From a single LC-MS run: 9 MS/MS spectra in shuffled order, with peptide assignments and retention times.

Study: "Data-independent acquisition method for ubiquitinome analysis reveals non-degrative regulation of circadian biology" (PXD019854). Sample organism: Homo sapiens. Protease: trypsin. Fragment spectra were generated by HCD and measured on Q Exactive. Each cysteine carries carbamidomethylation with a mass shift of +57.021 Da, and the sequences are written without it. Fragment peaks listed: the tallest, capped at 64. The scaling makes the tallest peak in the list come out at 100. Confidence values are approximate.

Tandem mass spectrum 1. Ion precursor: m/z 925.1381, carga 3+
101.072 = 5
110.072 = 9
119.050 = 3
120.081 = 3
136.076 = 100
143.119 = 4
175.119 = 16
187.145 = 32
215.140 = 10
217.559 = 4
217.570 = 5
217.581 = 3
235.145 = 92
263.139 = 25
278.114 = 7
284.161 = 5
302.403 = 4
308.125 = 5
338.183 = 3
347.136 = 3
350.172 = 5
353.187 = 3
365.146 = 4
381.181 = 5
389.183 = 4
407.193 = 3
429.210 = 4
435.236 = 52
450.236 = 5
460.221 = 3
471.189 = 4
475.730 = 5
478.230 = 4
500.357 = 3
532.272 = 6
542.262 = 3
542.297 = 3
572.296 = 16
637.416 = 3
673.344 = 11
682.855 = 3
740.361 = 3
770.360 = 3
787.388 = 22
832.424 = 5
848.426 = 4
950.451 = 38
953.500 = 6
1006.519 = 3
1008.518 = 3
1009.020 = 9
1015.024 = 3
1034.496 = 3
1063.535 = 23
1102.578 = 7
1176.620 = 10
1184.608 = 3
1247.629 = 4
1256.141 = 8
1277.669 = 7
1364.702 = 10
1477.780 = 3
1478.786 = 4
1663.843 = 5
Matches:
1. YVSGYGLQK[GG]GELSTLLYNTHPYR | 0.99
Labelled peaks:
- 101.072: imm. Q
- 110.072: imm. H
- 136.076: imm. Y
- 175.119: y1
- 187.145: internal-TL-CO
- 215.140: internal-TL
- 235.145: a2
- 263.139: b2
- 278.114: internal-YN
- 308.125: internal-SGY
- 338.183: y2
- 350.172: b3
- 365.146: internal-SGYG
- 389.183: b4-H2O
- 407.193: b4
- 429.210: internal-K[GG]GE
- 435.236: y3
- 475.730: y7 2+
- 532.272: y8 2+
- 542.297: internal-K[GG]GEL
- 572.296: y4
- 673.344: y5
- 682.855: y11 2+
- 740.361: b7
- 770.360: y6-NH3
- 787.388: y6
- 832.424: y14 2+
- 950.451: y7
- 953.500: y15 2+
- 1008.518: y16-H2O 2+
- 1009.020: y16-NH3 2+
- 1063.535: y8
- 1102.578: y18 2+
- 1176.620: y9
- 1247.629: y21-NH3 2+
- 1256.141: y21 2+
- 1277.669: y10
- 1364.702: y11
- 1477.780: y12
- 1478.786: y12 isotope
- 1663.843: y14
Eluted at 77.7 min

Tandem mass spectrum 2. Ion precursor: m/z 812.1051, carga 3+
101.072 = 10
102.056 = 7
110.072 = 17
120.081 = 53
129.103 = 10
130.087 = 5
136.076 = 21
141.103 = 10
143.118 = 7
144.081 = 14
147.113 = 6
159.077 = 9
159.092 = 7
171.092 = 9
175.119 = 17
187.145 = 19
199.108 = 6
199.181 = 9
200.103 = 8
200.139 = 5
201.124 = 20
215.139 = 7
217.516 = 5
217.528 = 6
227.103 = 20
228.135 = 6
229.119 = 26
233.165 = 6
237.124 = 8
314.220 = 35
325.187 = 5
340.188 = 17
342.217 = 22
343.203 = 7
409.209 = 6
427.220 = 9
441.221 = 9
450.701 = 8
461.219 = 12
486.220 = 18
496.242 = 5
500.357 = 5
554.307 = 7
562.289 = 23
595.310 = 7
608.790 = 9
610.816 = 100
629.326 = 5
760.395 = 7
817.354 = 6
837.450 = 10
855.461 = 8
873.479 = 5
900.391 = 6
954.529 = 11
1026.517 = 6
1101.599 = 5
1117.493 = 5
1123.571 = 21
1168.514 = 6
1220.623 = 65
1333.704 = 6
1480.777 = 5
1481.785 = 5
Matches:
1. K[GG]VPELSSVFLPPCAQLLHER | 0.99
Labelled peaks:
- 101.072: imm. Q
- 102.056: imm. E
- 110.072: imm. H
- 120.081: imm. F
- 175.119: y1
- 199.108: internal-PE-CO
- 200.103: internal-AQ
- 201.124: internal-LS
- 227.103: internal-PE
- 314.220: a2
- 325.187: b2-NH3
- 340.188: internal-PEL
- 342.217: b2
- 427.220: internal-PELS
- 441.221: y3
- 554.307: y4
- 562.289: y9 2+
- 610.816: y10 2+
- 837.450: b7-H2O
- 855.461: b7
- 954.529: b8
- 1026.517: y8
- 1101.599: b9
- 1123.571: y9
- 1220.623: y10
- 1333.704: y11
- 1480.777: y12
- 1481.785: y12 isotope
Eluted at 83.8 min

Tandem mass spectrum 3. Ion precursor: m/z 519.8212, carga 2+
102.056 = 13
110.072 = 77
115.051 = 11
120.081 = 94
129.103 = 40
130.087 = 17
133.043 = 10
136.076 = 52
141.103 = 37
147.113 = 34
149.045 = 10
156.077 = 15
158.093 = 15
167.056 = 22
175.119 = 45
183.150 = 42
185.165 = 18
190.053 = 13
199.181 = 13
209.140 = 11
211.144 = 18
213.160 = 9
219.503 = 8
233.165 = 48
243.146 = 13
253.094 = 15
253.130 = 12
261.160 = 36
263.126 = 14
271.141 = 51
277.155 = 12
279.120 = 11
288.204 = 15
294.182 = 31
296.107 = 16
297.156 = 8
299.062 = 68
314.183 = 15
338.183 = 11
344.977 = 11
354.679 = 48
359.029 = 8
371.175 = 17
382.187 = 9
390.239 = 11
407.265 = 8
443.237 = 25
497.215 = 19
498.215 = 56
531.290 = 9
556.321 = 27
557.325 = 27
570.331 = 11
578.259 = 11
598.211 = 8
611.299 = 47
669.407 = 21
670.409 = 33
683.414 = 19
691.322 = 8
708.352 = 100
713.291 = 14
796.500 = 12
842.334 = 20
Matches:
1. K[GG]LLYIFK | 0.99
Labelled peaks:
- 120.081: imm. F
- 129.103: y1-H2O
- 130.087: y1-NH3
- 136.076: imm. Y
- 147.113: y1
- 277.155: y2-NH3
- 294.182: y2
- 390.239: y3-NH3
- 407.265: y3
- 570.331: y4
- 683.414: y5
- 796.500: y6
Eluted at 65.4 min

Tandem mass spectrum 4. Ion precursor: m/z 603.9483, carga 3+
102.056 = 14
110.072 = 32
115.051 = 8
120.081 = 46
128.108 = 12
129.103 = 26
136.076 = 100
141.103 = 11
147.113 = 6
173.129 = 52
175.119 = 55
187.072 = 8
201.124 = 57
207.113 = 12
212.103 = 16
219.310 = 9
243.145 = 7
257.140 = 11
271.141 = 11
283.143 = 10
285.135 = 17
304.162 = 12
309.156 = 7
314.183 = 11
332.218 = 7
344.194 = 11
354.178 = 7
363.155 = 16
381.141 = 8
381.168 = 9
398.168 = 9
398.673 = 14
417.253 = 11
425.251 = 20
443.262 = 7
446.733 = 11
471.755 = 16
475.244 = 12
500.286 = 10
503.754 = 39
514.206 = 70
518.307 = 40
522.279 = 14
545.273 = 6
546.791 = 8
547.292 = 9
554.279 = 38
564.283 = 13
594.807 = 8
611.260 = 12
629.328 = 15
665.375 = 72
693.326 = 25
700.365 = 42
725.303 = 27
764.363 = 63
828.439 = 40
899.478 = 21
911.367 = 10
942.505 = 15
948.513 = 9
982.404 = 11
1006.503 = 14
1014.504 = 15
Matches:
1. HFNDPNADAYFTK[GG]R | 0.99
Labelled peaks:
- 110.072: imm. H
- 120.081: imm. F
- 136.076: imm. Y
- 175.119: y1
- 187.072: internal-AD
- 212.103: internal-PN
- 257.140: a2
- 283.143: internal-PNA
- 285.135: b2
- 344.194: internal-TK[GG]
- 363.155: b6 2+
- 381.168: b3-H2O
- 398.168: internal-DPNA
- 398.673: b7 2+
- 514.206: b4
- 518.307: y3
- 611.260: b5
- 665.375: y4
- 725.303: b6
- 828.439: y5
- 899.478: y6
- 911.367: b8
- 982.404: b9
- 1014.504: y7
Eluted at 42.9 min

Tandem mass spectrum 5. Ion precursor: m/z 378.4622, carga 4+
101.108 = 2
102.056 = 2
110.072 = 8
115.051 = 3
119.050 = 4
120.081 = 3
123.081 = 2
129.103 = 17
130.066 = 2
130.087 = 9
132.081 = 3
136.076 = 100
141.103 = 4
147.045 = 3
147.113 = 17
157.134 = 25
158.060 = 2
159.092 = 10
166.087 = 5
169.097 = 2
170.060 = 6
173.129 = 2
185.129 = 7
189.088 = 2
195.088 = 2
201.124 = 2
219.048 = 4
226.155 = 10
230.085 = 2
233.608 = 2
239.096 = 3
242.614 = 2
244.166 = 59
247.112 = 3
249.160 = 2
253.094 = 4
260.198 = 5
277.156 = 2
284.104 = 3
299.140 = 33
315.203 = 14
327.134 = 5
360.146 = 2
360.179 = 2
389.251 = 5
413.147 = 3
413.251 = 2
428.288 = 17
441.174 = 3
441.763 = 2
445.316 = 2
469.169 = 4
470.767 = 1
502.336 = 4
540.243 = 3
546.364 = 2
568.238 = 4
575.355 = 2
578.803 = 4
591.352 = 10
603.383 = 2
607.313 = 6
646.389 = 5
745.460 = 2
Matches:
1. LAISEDHVASVK[GG]K | 0.99
Labelled peaks:
- 101.108: imm. K
- 102.056: imm. E
- 110.072: imm. H
- 129.103: y1-H2O
- 130.087: y1-NH3
- 147.113: y1
- 157.134: a2
- 185.129: b2
- 249.160: y6 3+
- 389.251: y2
- 441.763: y7 2+
- 575.355: y4
- 607.313: y10 2+
- 646.389: y5
- 745.460: y6
Eluted at 33.3 min

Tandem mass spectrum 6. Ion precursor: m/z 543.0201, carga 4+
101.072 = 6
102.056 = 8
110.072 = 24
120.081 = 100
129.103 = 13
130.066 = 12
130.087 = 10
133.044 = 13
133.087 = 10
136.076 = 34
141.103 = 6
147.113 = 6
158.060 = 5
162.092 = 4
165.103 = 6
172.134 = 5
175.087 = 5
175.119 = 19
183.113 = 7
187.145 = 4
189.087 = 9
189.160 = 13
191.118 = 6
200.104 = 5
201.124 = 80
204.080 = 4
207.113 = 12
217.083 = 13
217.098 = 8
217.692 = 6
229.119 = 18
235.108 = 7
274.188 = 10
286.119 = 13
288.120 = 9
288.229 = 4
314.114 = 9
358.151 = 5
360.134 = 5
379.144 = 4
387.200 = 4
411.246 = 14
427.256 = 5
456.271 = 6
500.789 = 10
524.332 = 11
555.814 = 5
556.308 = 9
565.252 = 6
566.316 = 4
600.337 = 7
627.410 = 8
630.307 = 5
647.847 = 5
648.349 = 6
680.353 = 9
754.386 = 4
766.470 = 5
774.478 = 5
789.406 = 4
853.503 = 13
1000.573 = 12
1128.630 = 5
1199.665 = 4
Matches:
1. DLFSEAFCAQFSK[GG]LHVR | 0.99
Labelled peaks:
- 101.072: imm. Q
- 102.056: imm. E
- 110.072: imm. H
- 120.081: imm. F
- 133.044: imm. C(cam)
- 175.119: y1
- 189.087: internal-SE-CO
- 200.104: internal-AQ
- 201.124: a2
- 207.113: internal-FS-CO
- 217.083: internal-SE
- 217.098: internal-FS-H2O
- 229.119: b2
- 235.108: internal-FS
- 274.188: y2
- 288.120: internal-SEA
- 360.134: internal-CAQ
- 379.144: internal-AFC
- 411.246: y3
- 427.256: y6 2+
- 500.789: y7 2+
- 524.332: y4
- 555.814: y8-H2O 2+
- 556.308: y8-NH3 2+
- 600.337: y9 2+
- 680.353: y10 2+
- 766.470: y5
- 789.406: y12 2+
- 853.503: y6
- 1000.573: y7
- 1128.630: y8
- 1199.665: y9
Eluted at 85.1 min

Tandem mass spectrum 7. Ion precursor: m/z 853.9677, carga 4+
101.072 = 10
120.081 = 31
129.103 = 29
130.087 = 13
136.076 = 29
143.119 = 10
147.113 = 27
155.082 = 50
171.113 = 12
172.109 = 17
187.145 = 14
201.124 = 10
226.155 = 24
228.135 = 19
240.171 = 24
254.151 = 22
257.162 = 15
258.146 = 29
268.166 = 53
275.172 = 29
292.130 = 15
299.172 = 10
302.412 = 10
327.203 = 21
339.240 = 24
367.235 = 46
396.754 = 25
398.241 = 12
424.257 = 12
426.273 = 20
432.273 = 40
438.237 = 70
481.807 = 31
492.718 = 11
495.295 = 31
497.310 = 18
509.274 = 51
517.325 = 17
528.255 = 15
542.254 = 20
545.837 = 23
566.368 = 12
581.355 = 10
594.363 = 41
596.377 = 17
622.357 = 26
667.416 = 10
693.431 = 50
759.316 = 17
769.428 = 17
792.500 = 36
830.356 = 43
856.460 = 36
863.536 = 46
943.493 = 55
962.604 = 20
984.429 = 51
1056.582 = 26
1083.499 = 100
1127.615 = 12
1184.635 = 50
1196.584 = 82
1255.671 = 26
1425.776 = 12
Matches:
1. KEGEEADAPGVIPGIVGAVVVAVAGAISSFIAYQK | 0.99
Labelled peaks:
- 101.072: imm. Q
- 120.081: imm. F
- 129.103: y1-H2O
- 130.087: y1-NH3
- 136.076: imm. Y
- 143.119: internal-GI-CO
- 147.113: y1
- 155.082: internal-PG
- 171.113: internal-GI
- 201.124: internal-IS
- 228.135: internal-VGA
- 254.151: internal-PGV
- 257.162: y2-H2O
- 258.146: b2
- 268.166: internal-IPG
- 275.172: y2
- 292.130: internal-YQ
- 299.172: internal-AVAG
- 327.203: internal-GIVG
- 367.235: internal-PGVI
- 424.257: internal-PGIVG
- 438.237: y3
- 492.718: b10 2+
- 495.295: internal-PGIVGA
- 509.274: y4
- 542.254: b11 2+
- 622.357: y5
- 759.316: b7
- 769.428: y6
- 830.356: b8
- 856.460: y7
- 943.493: y8
- 984.429: b10
- 1056.582: y9
- 1083.499: b11
- 1127.615: y10
- 1184.635: y11
- 1196.584: b12
- 1255.671: y12
- 1425.776: y14
Eluted at 113.3 min

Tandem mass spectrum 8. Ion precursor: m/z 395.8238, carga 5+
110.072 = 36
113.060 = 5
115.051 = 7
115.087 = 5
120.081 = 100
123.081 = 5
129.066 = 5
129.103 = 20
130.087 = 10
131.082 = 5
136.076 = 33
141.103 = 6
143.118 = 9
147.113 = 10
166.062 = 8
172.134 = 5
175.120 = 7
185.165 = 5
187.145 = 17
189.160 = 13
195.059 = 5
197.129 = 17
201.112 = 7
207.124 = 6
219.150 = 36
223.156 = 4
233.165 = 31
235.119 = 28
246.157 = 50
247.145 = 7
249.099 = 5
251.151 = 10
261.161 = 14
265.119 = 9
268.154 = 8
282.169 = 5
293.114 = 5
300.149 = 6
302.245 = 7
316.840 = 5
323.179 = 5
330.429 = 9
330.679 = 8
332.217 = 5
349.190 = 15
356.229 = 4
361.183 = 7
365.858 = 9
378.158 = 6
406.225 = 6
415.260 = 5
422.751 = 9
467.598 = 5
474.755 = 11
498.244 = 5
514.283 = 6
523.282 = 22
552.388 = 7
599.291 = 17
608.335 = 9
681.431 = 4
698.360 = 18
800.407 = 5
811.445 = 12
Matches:
1. IFVGTK[GG]GIPHLVTHDAR | 0.99
Labelled peaks:
- 110.072: imm. H
- 120.081: imm. F
- 175.120: y1
- 207.124: internal-PH-CO
- 219.150: internal-FV-CO
- 223.156: internal-HL-CO
- 233.165: a2
- 235.119: internal-PH
- 246.157: y2
- 247.145: internal-FV
- 251.151: internal-HL
- 261.161: b2
- 300.149: y5 2+
- 316.840: y8 3+
- 349.190: y9 3+
- 361.183: y3
- 406.225: y7 2+
- 474.755: y8 2+
- 498.244: y4
- 523.282: y9 2+
- 599.291: y5
- 608.335: y11 2+
- 698.360: y6
- 811.445: y7
Eluted at 59.3 min

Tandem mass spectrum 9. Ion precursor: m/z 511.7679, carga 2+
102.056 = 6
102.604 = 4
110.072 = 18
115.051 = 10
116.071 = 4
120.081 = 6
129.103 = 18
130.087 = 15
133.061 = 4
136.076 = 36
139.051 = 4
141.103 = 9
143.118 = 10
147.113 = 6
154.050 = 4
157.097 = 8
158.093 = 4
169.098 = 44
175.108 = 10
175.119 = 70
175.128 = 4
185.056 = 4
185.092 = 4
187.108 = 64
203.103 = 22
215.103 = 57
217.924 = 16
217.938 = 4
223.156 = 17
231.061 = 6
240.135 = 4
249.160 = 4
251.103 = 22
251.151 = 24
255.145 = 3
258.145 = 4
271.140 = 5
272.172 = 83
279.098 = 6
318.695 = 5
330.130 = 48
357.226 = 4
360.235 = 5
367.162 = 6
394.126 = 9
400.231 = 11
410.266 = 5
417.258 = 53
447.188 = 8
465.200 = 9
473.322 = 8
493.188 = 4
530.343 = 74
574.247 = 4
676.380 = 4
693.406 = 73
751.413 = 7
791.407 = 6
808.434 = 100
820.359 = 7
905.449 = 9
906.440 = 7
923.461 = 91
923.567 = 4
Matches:
1. VDDYIK[GG]R | 0.99
Labelled peaks:
- 136.076: imm. Y
- 158.093: y1-NH3
- 175.119: y1
- 187.108: a2
- 215.103: b2
- 231.061: internal-DD
- 251.103: internal-DY-CO
- 279.098: internal-DY
- 330.130: b3
- 394.126: internal-DDY
- 400.231: y2-NH3
- 417.258: y2
- 530.343: y3
- 676.380: y4-NH3
- 693.406: y4
- 791.407: y5-NH3
- 808.434: y5
- 905.449: y6-H2O
- 906.440: y6-NH3
- 923.461: y6
Eluted at 20.9 min